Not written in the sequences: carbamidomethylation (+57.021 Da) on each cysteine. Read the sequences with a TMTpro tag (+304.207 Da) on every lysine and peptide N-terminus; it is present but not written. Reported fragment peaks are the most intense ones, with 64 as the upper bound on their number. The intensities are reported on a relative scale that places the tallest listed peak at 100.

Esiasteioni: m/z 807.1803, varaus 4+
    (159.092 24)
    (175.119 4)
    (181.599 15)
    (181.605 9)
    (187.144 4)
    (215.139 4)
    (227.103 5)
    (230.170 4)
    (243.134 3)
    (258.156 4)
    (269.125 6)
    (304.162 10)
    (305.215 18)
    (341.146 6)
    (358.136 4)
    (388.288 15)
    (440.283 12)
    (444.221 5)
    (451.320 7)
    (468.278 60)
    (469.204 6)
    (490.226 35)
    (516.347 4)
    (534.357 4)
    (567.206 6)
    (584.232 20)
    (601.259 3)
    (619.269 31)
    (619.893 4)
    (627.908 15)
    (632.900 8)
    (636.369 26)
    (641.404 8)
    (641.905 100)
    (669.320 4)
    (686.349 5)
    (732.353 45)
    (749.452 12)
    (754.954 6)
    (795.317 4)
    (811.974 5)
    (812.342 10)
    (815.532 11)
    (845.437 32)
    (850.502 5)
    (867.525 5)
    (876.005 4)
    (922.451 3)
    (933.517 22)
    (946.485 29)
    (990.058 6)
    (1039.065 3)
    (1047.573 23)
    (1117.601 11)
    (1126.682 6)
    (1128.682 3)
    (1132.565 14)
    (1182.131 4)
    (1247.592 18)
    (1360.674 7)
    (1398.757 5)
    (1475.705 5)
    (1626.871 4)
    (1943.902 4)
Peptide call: YPALTKPENQDIDWTLLEGET(fo)R, probability 90%
Modified residues: formylation on T21
Chemical formula: C132[13C]14H227N31[15N]4O46
Precursor mass error: +2.2 ppm
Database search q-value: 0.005
Protein: Plastin-3 (Pls3, Q99K51)
Position in protein: 377-398
Species: Mus musculus
Labelled peaks: {"y1": 175.119, "y2": 304.162, "y4": 490.226, "y5": 619.269, "y6": 732.353, "y7": 845.437, "y8": 946.485, "y9": 1132.565, "y10": 1247.592, "y11": 1360.674, "y12": 1475.705, "y16": 1943.902, "b1": 468.278, "b3": 636.369, "b4": 749.452, "b5": 850.502, "b6++": 641.905, "b8++": 754.954, "b9++": 811.974, "b10++": 876.005, "b11++": 933.517, "b12++": 990.058, "b13++": 1047.573, "y5-H2O": 601.259, "b6-H2O++": 632.900, "b13-NH3++": 1039.065, "b15-H2O++": 1182.131, "a1": 440.283, "internal LT-CO": 187.144, "internal LT": 215.139, "internal PE": 227.103, "internal LE": 243.134, "internal PEN": 341.146, "internal NQD": 358.136, "internal PENQ": 469.204, "internal TK-H2O": 516.347, "internal TK": 534.357, "internal PENQD": 584.232, "internal PALTK": 815.532, "Imm-W": 159.092, "intact tag": 305.215}

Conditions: This one is from Mus musculus. Experimental condition: multiplex: pooled TMTpro-16plex channels of mixed experimental conditions. Enzyme: trypsin. Tandem mass spectra were obtained on Orbitrap Eclipse by means of HCD fragmentation.